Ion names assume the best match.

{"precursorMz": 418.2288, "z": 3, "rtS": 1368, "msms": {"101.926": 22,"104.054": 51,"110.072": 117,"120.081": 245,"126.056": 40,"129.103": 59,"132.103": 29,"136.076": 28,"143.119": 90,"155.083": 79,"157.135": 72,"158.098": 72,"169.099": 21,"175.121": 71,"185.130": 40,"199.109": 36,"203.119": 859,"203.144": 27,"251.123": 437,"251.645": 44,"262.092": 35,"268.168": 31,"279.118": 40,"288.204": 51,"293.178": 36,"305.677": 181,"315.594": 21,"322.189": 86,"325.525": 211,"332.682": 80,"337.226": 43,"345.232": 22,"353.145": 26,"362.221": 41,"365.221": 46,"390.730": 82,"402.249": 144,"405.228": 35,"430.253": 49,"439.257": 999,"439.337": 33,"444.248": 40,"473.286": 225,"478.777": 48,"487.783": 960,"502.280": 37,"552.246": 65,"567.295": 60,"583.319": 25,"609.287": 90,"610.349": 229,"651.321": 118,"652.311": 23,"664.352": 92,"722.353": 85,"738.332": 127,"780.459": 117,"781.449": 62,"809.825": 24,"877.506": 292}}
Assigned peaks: 175.12: y1, 288.20: y2, 402.25: y4, 473.29: y5, 610.35: y6, 305.68: y6(2+), 362.22: y7(2+), 780.46: y8, 390.73: y8(2+), 877.51: y9, 439.26: y9(2+), 487.78: y10(2+), 325.53: y10(3+), 279.12: b2, 251.12: a2, 155.08: internal PG, 268.17: internal PGI, 322.19: internal IHA, 365.22: internal PPGI, 405.23: internal PGIH, 502.28: internal PPGIH, 104.05: M immonium, 110.07: H immonium, 120.08: F immonium
Proposed peptide: FMPPGIHAGGLR
Confidence in the match: firm
Mods: none
Calculated monoisotopic mass: 1251.6546 Da
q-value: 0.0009
Precursor neutral mass: 1251.665 Da
Order not fixed by the main ion series: F1-M2

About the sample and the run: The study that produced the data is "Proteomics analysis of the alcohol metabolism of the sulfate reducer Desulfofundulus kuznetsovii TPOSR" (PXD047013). Species of origin: Desulfofundulus sp. TPOSR. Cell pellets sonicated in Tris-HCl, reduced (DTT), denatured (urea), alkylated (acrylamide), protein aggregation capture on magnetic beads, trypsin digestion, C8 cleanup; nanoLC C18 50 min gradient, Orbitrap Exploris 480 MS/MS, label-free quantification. Experimental condition: strain: TPOSR (DSM 110707); genome: GCF_011393055.1; material: cells; treatment: methanol (20 mM) as electron donor; time: mid-exponential phase. The sample was digested using trypsin. Spectra were recorded on Orbitrap Exploris 480 using HCD fragmentation.